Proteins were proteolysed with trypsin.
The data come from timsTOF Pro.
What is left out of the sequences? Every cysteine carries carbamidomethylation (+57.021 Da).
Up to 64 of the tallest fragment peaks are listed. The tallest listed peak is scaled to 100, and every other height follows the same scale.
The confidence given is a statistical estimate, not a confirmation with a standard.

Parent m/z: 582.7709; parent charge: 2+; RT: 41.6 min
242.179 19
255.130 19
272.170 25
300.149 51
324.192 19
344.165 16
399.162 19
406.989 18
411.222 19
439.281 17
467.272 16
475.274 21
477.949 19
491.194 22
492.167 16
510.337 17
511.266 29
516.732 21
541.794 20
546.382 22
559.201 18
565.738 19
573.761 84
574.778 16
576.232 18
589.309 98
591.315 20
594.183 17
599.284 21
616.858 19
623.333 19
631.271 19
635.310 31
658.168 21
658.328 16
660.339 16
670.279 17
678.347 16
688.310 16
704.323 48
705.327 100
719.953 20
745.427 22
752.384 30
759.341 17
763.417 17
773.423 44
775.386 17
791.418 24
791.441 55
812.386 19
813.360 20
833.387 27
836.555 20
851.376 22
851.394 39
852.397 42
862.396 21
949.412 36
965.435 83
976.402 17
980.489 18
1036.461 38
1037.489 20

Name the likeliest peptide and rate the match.
QANFDDLWR, almost certain, 98%

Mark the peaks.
[(589.309, "y4"), (704.323, "y5"), (851.394, "y6"), (965.435, "y7"), (1036.461, "y8"), (576.232, "b5"), (344.165, "y2-NH3"), (833.387, "y6-H2O"), (559.201, "b5-NH3"), (573.761, "prec-H2O 2+"), (492.167, "internal-NFDD"), (852.397, "y6 13C")]

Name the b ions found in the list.
b5.

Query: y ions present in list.
y4, y5, y6, y7 and y8.

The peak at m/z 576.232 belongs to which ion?
What appears at m/z 576.232 is b5, namely the first 5 residues (QANFD), charge 1+.

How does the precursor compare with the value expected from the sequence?
The theoretical value, m/z 582.7753, yields a relative error of -7.5 ppm.